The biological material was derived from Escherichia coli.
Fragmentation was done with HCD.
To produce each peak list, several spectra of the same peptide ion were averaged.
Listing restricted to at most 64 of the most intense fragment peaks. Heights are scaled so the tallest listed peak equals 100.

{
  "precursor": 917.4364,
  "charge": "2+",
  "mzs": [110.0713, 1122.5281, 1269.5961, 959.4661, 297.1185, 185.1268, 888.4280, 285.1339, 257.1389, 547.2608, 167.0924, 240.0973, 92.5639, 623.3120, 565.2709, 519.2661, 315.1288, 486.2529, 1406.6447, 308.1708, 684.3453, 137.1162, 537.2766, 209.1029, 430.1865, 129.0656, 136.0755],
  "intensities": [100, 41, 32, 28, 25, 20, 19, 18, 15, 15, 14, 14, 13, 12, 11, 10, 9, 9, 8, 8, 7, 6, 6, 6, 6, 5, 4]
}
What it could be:
  EQGLHFYAAGHHATER(+10) [confident]
Modifications: a heavy SILAC label on R16; Formula: C74[13C]6H114N22[15N]4O24; Calculated monoisotopic mass: 1832.8582 Da; Matched intensity: 88%; Cleavages seen: 9 of 15; Protein: GTP cyclohydrolase 1 type 2 homolog (ybgI, P0AFP6); Residues: 205-220
Ions assigned:
mz,ion
185.1268,y1
486.2529,y4
623.3120,y5
888.4280,y8
959.4661,y9
1122.5281,y10
1269.5961,y11
1406.6447,y12
315.1288,b3
565.2709,b5
240.0973,b2-18
297.1185,b3-18
547.2608,b5-18
537.2766,a5
129.0656,int(AG)
209.1029,int(HA)
257.1389,int(HF-28)
285.1339,int(HF)
308.1708,int(GLH)
110.0713,Imm-H
136.0755,Imm-Y